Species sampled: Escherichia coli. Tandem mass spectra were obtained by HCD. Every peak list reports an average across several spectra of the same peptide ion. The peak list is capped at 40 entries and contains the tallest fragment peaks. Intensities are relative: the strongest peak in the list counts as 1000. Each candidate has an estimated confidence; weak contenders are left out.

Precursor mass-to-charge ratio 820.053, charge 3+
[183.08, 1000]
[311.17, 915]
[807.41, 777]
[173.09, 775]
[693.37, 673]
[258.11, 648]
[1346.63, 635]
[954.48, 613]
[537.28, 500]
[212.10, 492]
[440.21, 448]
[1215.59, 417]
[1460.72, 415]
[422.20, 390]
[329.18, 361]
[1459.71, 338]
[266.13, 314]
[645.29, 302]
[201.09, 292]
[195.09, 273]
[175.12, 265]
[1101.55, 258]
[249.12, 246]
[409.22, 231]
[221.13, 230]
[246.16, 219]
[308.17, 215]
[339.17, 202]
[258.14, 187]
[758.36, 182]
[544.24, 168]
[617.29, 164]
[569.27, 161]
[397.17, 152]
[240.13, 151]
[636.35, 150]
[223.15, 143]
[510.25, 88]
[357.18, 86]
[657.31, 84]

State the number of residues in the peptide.
A total of 22 residues.

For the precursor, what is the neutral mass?
2457.137 Da, the result of (m/z minus 1.00728) times 3.

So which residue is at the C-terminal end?
It is arginine (R).

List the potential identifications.
E[Glu->pyro-Glu]AGVTFM[Oxidation]AGHIMNFFNGVQYAR
Assignment confidence: fairly confident
Competing matches: none

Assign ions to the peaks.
{"y1 +R": 175.12, "y2 +A": 246.16, "y3 +Y": 409.22, "y4 +Q": 537.28, "y5 +V": 636.35, "y6 +G": 693.37, "y7 +N": 807.41, "y8 +F": 954.48, "y9 +F": 1101.55, "y10 +N": 1215.59, "y11 +M": 1346.63, "y12 +I": 1459.71, "b2 +E[Glu->pyro-Glu]A": 183.08, "b4 +GV": 339.17, "b5 +T": 440.21, "b5-H2O": 422.20, "b6-H2O": 569.27, "a3": 212.10, "a4": 311.17, "int. GH": 195.09, "int. TF-CO": 221.13, "int. GVT-H2O": 240.13, "int. TF": 249.12, "int. GVT": 258.14, "int. AGH": 266.13, "int. GHI": 308.17, "int. AGVT": 329.18, "y12 M+1": 1460.72}

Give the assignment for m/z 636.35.
Ion y5 is the peak at m/z 636.35: the last 5 residues (VQYAR), charge 1+.

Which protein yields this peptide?
2,7-anhydro-N-acetylneuraminate hydratase (nanY, P39353), residues 109 to 130.